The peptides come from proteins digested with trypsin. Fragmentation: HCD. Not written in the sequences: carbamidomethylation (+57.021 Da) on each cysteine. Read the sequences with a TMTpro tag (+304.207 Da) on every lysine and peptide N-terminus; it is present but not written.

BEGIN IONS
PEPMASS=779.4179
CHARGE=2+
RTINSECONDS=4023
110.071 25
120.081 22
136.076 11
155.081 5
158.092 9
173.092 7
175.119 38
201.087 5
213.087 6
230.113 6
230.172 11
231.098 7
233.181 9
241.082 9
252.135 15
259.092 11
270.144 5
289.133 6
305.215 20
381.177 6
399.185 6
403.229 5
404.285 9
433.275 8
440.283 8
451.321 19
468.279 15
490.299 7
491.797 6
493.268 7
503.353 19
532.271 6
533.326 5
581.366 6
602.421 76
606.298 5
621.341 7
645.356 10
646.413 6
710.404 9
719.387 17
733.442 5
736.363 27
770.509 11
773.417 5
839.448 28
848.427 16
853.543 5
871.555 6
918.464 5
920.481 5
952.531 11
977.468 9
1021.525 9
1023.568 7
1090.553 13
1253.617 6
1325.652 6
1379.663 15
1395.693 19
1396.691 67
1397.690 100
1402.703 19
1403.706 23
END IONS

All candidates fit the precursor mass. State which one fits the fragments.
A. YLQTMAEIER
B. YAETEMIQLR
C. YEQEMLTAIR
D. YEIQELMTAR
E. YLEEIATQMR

Option: E; peptide: YLEEIATQMR. Looking at matched b and y ions, we get 5 for A, 3 for B, 3 for C, 5 for D and 12 for E.

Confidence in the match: 0.99
Fragment matches:
175.119 → y1
606.298 → y5
719.387 → y6
848.427 → y7
977.468 → y8
1090.553 → y9
468.279 → b1
581.366 → b2
710.404 → b3
839.448 → b4
952.531 → b5
1023.568 → b6
158.092 → y1-17
289.133 → y2-17
440.283 → a1
136.076 → imm. Y
305.215 → tag ion